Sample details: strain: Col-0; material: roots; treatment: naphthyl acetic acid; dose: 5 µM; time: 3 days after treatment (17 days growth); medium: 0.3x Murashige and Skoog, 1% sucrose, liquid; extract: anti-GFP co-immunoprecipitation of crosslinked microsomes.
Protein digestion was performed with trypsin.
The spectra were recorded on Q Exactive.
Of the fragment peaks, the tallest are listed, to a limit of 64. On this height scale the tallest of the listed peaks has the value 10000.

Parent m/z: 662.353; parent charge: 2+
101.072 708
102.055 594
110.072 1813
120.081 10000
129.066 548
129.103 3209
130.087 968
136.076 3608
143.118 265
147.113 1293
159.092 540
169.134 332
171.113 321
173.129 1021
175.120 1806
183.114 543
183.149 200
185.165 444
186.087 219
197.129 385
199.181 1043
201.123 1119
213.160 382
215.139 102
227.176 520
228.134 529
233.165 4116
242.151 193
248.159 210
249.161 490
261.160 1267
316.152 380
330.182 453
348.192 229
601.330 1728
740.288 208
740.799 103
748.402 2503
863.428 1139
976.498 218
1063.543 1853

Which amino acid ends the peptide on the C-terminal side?
Arginine [R].

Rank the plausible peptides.
FLSLDFPVTER [very high, 99%]

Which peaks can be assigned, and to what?
102.055 is Imm-E; 120.081 is Imm-F; 169.134 is internal PV-CO; 173.129 is internal LS-CO; 175.120 is y1; 183.114 is internal LS-H2O; 197.129 is internal PV; 201.123 is internal LS; 233.165 is a2; 261.160 is b2; 316.152 is internal SLD; 330.182 is b3-H2O; 348.192 is b3; 601.330 is y5; 748.402 is y6; 863.428 is y7; 1063.543 is y9

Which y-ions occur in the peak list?
y1, y5, y6, y7 and y9.

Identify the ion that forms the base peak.
m/z 120.081 is assigned as Imm-F, that is, the immonium ion of phenylalanine.

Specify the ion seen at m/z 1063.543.
m/z 1063.543 represents y9, namely the last 9 residues (SLDFPVTER), charge 1+.

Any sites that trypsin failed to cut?
Zero.